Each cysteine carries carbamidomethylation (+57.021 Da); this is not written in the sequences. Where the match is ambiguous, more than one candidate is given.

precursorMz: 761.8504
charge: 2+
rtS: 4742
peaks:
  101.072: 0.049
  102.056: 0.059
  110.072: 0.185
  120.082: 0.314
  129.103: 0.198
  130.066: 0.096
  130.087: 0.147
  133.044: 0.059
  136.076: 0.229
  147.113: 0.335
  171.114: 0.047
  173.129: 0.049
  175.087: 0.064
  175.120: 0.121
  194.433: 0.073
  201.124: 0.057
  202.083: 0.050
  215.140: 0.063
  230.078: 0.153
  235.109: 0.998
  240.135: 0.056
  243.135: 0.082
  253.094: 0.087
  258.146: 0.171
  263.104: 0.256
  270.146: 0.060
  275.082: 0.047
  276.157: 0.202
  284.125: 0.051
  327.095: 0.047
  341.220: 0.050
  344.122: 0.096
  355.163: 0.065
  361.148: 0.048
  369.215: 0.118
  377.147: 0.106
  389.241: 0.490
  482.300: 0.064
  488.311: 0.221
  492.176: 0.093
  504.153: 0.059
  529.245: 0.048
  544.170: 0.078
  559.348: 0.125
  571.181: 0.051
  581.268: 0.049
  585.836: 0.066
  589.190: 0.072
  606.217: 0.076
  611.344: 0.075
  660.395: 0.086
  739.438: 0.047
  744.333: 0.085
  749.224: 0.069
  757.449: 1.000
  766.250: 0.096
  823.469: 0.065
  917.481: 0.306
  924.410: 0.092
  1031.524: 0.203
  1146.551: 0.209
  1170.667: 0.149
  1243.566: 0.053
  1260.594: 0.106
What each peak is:
102.056  Imm-E
120.082  Imm-F
129.103  y1-H2O
130.087  y1-NH3
133.044  Imm-C(cam)
147.113  y1
171.114  int. AV
202.083  int. ND-CO
215.140  int. LE-CO
230.078  int. ND
235.109  a2
243.135  int. LE
258.146  y2-H2O
263.104  b2
270.146  int. PTA
275.082  int. NC
276.157  y2
344.122  int. NDN
369.215  int. PTAV
377.147  b3
389.241  y3
482.300  int. PTAVL
488.311  y4
492.176  b4
504.153  int. NDNC
559.348  y5
589.190  b5-NH3
606.217  b5
611.344  int. PTAVLE
660.395  y6
739.438  y7-H2O
749.224  b6-NH3
757.449  y7
766.250  b6
917.481  y8
1031.524  y9
1146.551  y10
1243.566  y11-NH3
1260.594  y11
Potential peptides:
1. DFNDNCPTAVLEK: very strong, 99%
Formula: C64H99N17O24S
Precursor mass error: +6.1 ppm
Precursor neutral mass: 1521.686 Da
Order taken from the database: D1-F2

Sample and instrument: The sample analysed here came from Homo sapiens. Recorded for this sample: material: saliva; clinical group: healthy. Tandem mass spectra were obtained by HCD.